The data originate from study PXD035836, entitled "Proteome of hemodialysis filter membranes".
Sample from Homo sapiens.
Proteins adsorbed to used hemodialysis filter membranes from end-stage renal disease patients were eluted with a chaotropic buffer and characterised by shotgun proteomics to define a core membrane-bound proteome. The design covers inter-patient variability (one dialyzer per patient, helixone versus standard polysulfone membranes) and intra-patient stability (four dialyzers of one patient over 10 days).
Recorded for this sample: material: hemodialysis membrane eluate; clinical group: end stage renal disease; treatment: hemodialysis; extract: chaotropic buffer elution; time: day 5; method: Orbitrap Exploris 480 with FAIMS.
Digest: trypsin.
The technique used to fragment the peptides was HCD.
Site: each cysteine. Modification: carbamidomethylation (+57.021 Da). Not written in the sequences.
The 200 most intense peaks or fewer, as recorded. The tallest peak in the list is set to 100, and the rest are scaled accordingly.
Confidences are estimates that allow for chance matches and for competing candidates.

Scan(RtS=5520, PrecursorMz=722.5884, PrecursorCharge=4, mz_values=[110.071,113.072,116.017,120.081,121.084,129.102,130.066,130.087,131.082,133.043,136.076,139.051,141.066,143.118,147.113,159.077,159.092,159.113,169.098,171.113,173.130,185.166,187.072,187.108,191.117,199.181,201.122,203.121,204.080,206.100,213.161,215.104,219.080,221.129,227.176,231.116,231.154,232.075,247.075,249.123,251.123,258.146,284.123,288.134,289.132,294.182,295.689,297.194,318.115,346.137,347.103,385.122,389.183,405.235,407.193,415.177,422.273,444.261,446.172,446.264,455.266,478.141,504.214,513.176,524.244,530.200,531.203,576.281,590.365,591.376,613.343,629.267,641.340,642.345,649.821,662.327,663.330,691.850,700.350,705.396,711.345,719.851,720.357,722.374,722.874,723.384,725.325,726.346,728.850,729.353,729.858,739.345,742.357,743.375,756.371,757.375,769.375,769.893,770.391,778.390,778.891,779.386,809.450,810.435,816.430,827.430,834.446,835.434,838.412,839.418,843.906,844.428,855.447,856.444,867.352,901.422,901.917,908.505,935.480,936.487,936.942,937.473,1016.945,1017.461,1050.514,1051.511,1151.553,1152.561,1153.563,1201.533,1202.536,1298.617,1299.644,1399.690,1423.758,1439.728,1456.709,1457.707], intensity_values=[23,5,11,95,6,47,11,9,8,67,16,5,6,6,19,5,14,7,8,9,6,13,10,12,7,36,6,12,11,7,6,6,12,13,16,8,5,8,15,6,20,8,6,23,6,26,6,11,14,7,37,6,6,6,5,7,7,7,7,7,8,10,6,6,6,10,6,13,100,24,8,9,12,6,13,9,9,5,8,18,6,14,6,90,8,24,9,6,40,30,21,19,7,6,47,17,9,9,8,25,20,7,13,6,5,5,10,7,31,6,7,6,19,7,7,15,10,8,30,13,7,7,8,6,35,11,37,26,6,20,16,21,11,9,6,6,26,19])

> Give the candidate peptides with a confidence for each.
LLNNWDVCADMVGTFTDTEDPAKFK
Confidence: very high

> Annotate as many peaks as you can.
- 147.11: y_1
- 294.18: y_2
- 422.27: y_3
- 590.37: y_5
- 295.69: y_5²⁺
- 705.40: y_6
- 834.45: y_7
- 935.48: y_8
- 1050.51: y_9
- 1151.55: y_10
- 576.28: y_10²⁺
- 1298.62: y_11
- 649.82: y_11²⁺
- 1399.69: y_12
- 700.35: y_12²⁺
- 1456.71: y_13
- 728.85: y_13²⁺
- 778.39: y_14²⁺
- 843.91: y_15²⁺
- 901.42: y_16²⁺
- 936.94: y_17²⁺
- 1016.95: y_18²⁺
- 227.18: b_2
- 455.27: b_4
- 641.34: b_5
- 756.37: b_6
- 855.45: b_7
- 1201.53: b_10
- 129.10: y_1-H2O
- 130.09: y_1-NH3
- 816.43: y_7-H2O
- 719.85: y_13-H2O²⁺
- 769.38: y_14-H2O²⁺
- 739.35: b_6-NH3
- 838.41: b_7-NH3
- 199.18: a_2
- 613.34: a_5
- 131.08: internal GT-CO
- 141.07: internal GT-H2O
- 159.08: internal GT
- 169.10: internal PA
- 187.07: internal AD
- 187.11: internal DV-CO
- 203.12: internal MV-CO
- 204.08: internal CA-CO
- 215.10: internal DV
- 219.08: internal DM-CO
- 221.13: internal TF-CO
- 231.12: internal MV
- 232.08: internal CA
- 247.08: internal DM
- 249.12: internal TF
- 258.15: internal VGT
- 284.12: internal DPA
- 297.19: internal PAK
- 318.12: internal ADM
- 347.10: internal CAD
- 389.18: internal MVGT
- 407.19: internal GTFT
- 444.26: internal PAKF
- 446.17: internal DVCA
- 478.14: internal CADM
- 530.20: internal NNWD
- 120.08: Imm-F
- 133.04: Imm-C(cam)
- 159.09: Imm-W
- 121.08: Imm-F 13C
- 531.20: internal NNWD 13C
- 642.35: b_5 13C
- 720.36: y_13-H2O²⁺ 13C
- 729.35: y_13²⁺ 13C
- 729.86: y_13²⁺ 13C2
- 757.38: b_6 13C
- 778.89: y_14²⁺ 13C
- 779.39: y_14²⁺ 13C2
- 839.42: b_7-NH3 13C
- 856.44: b_7 13C
- 901.92: y_16²⁺ 13C
- 936.49: y_8 13C
- 1051.51: y_9 13C
- 1152.56: y_10 13C
- 1153.56: y_10 13C2
- 1202.54: b_10 13C
- 1457.71: y_13 13C

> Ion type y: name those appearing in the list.
y1, y2, y3, y5, y6, y7, y8, y9, y10, y11, y12, y13, y14, y15, y16, y17 and y18.

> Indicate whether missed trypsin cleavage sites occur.
1 found, after K23.